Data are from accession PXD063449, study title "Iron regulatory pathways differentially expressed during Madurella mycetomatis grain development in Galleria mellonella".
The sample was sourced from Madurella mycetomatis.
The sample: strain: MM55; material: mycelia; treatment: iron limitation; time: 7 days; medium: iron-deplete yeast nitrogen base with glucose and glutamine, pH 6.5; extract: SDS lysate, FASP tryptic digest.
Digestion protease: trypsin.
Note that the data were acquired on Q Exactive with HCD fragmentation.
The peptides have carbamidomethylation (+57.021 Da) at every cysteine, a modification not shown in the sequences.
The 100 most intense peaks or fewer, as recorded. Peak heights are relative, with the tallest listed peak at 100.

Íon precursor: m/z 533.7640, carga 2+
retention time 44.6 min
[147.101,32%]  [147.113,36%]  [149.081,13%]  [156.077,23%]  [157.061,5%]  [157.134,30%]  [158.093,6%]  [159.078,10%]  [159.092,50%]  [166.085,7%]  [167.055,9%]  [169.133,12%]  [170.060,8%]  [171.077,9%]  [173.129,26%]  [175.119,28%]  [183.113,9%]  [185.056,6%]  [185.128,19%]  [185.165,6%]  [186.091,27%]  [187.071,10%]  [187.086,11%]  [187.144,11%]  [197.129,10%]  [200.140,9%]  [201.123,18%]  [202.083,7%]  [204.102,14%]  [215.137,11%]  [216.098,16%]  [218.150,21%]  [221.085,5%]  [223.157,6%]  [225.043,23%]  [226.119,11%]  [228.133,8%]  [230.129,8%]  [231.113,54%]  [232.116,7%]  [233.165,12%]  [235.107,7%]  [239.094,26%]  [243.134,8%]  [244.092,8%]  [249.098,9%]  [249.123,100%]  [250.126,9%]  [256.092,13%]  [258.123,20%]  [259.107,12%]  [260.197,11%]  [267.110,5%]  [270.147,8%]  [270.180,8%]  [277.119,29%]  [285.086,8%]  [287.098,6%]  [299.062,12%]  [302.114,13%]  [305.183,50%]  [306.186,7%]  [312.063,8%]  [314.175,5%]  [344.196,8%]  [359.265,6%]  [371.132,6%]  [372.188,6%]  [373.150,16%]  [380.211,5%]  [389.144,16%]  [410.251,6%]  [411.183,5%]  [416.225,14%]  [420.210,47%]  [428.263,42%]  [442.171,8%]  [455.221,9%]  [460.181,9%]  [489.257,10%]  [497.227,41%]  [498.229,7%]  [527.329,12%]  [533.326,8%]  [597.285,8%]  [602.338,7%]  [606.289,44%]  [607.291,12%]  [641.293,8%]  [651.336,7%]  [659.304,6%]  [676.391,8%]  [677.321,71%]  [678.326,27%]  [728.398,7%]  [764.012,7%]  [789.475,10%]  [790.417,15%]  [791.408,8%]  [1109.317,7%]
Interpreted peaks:
147.113  y1 +K
218.150  y2 +A
305.183  y3 +S
420.210  y4 +D
606.289  y5 +W
677.321  y6 +A
790.417  y7 +I
277.119  b2 +EF
200.140  y2-H2O
201.123  y2-NH3
259.107  b2-H2O
372.188  b3-H2O
249.123  a2
373.150  int AWD
389.144  int WDS
460.181  int AWDS
159.092  immonium W
250.126  a2 isotope
306.186  y3 isotope
607.291  y5 isotope
678.326  y6 isotope
Candidate peptides:
1. EFIAWDSAK (prob. 99%)
Modifications: none
Molecular formula: C50H71N11O15
Monoisotopic mass: 1065.5131 Da
Protein: Acetolactate synthase (MMYC01_209728, A0A175VPN9)
Neutral mass: 1065.513 Da
Residues whose order the peaks leave open: E1-F2